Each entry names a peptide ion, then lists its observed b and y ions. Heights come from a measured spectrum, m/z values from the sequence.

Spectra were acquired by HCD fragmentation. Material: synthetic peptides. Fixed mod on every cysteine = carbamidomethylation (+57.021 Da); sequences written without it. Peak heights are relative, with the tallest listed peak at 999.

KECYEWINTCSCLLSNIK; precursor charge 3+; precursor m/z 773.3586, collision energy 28
(147.113, 560) [y1]
(260.197, 300) [y2]
(461.272, 685) [y4]
(574.356, 615) [y5]
(612.771, 268) [b9++]
(687.440, 309) [y6]
(710.281, 622) [b5]
(847.471, 362) [y7]
(896.361, 999) [b6]
(934.503, 846) [y8]
(1009.445, 734) [b7]
(1094.533, 639) [y9]
(1195.581, 396) [y10]
(1224.535, 206) [b9]
(1309.624, 275) [y11]

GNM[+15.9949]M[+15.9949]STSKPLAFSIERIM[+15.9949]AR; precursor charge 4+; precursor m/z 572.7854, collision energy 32
(172.072, 78) [b2]
(175.119, 82) [y1]
(319.107, 69) [b3]
(331.692, 30) [y5++]
(380.206, 23) [y9+++]
(396.213, 22) [y6++]
(452.755, 28) [y7++]
(473.931, 290) [y12+++]
(496.271, 169) [y8++]
(545.640, 36) [y14+++]
(569.805, 254) [y9++]
(579.322, 93) [y15+++]
(605.324, 455) [y10++]
(608.333, 249) [y16+++]
(657.345, 206) [y17+++]
(661.866, 173) [y11++]
(662.377, 143) [y5]
(706.357, 133) [y18+++]
(710.392, 999) [y12++]
(817.956, 67) [y14++]
(868.480, 52) [y15++]
(911.996, 55) [y16++]

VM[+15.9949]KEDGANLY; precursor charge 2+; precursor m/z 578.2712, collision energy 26
(182.081, 864) [y1]
(247.111, 165) [b2]
(295.165, 320) [y2]
(431.192, 960) [b8++]
(487.734, 579) [b9++]
(619.276, 144) [b5]
(747.334, 204) [b7]
(861.377, 999) [b8]
(909.431, 307) [y8]
(974.461, 351) [b9]
(1056.467, 94) [y9]

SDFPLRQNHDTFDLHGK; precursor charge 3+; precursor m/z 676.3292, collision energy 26
(147.113, 371) [y1]
(203.066, 108) [b2]
(204.134, 336) [y2]
(454.277, 240) [y4]
(479.741, 109) [b8++]
(535.257, 152) [y9++]
(548.270, 198) [b9++]
(605.784, 328) [b10++]
(716.373, 109) [y6]
(734.358, 166) [y12++]
(787.355, 870) [b13++]
(790.900, 154) [y13++]
(817.420, 282) [y7]
(839.426, 999) [y14++]
(843.897, 254) [b14++]
(912.427, 163) [b15++]
(912.961, 188) [y15++]
(932.447, 274) [y8]

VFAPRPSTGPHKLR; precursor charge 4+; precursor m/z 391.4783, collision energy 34
(175.119, 392) [y1]
(247.144, 109) [b2]
(277.182, 144) [y4++]
(288.203, 160) [y2]
(325.708, 186) [y5++]
(354.219, 101) [y6++]
(378.214, 10) [b7++]
(404.743, 29) [y7++]
(415.234, 21) [b4]
(415.911, 495) [y11+++]
(416.298, 478) [y3]
(428.737, 13) [b8++]
(439.590, 789) [y12+++]
(448.259, 29) [y8++]
(488.613, 416) [y13+++]
(496.785, 184) [y9++]
(553.357, 350) [y4]
(574.836, 39) [y10++]
(623.362, 999) [y11++]
(650.410, 103) [y5]
(658.881, 327) [y12++]
(707.431, 78) [y6]
(808.479, 12) [y7]
(895.511, 21) [y8]
(992.564, 138) [y9]

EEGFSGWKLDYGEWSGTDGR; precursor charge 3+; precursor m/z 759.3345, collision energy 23
(175.119, 33) [y1]
(232.140, 148) [y2]
(259.092, 167) [b2]
(316.114, 29) [b3]
(347.167, 118) [y3]
(389.678, 393) [y7++]
(448.215, 122) [y4]
(463.182, 51) [b4]
(482.710, 32) [y9++]
(505.237, 697) [y5]
(564.241, 106) [y10++]
(592.269, 999) [y6]
(742.344, 149) [y13++]
(749.828, 272) [b13++]
(778.348, 647) [y7]
(793.315, 40) [b7]
(835.384, 99) [y14++]
(842.868, 122) [b14++]
(863.895, 233) [y15++]
(886.384, 116) [b15++]
(907.390, 589) [y8]
(907.411, 589) [y16++]
(964.412, 193) [y9]
(965.418, 122) [b17++]
(980.945, 77) [y17++]
(1009.456, 466) [y18++]
(1149.521, 43) [b10]
(1242.502, 40) [y11]
(1369.606, 37) [b12]
(1498.649, 95) [b13]

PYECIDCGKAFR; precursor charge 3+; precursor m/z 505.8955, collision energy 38
(175.119, 791) [y1]
(261.123, 325) [b2]
(322.187, 204) [y2]
(369.689, 285) [y6++]
(390.166, 173) [b3]
(393.224, 617) [y3]
(427.203, 166) [y7++]
(483.745, 35) [y8++]
(521.319, 179) [y4]
(550.197, 140) [b4]
(563.760, 188) [y9++]
(578.341, 648) [y5]
(709.813, 38) [y11++]
(738.372, 727) [y6]
(853.398, 999) [y7]
(966.483, 383) [y8]
(1126.513, 266) [y9]
(1255.556, 35) [y10]